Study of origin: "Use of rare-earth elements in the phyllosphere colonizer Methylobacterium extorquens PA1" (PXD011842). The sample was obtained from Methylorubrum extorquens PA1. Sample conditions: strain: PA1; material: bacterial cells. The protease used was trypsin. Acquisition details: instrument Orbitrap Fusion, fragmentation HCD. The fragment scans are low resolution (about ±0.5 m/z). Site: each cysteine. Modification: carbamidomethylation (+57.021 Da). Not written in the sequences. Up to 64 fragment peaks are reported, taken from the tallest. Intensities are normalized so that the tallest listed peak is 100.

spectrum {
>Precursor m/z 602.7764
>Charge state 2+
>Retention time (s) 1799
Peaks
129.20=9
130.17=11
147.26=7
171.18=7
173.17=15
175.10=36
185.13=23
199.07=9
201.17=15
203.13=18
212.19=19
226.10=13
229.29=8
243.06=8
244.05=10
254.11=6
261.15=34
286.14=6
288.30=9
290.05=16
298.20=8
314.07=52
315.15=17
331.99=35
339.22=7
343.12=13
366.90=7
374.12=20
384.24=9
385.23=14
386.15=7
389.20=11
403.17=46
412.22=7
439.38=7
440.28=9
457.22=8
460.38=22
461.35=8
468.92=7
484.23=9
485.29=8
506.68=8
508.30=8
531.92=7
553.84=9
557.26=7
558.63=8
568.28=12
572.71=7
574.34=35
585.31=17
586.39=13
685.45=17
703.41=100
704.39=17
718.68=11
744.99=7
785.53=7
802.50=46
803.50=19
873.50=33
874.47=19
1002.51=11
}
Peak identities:
mz,ion
175.10,a2 or y1
185.13,b2-H2O
203.13,b2
290.05,y2
314.07,b3-H2O
331.99,b3
385.23,b4-H2O
389.20,y3
403.17,b4
460.38,y4
461.35,y4 isotope
484.23,b5-H2O
557.26,y5-NH3
574.34,y5
703.41,y6
704.39,y6 isotope
785.53,y7-NH3
802.50,y7
803.50,y7 isotope
873.50,y8
874.47,y8 isotope
1002.51,y9
Shortlist:
1. DSEAVENAVDR (confidence 99%)
Modified residues: none
Molecular formula: C47H77N15O22
Mass error: +1.2 ppm
Share of listed intensity explained: 57%
Bond coverage: 8 of 10
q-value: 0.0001
Neutral mass: 1203.538 Da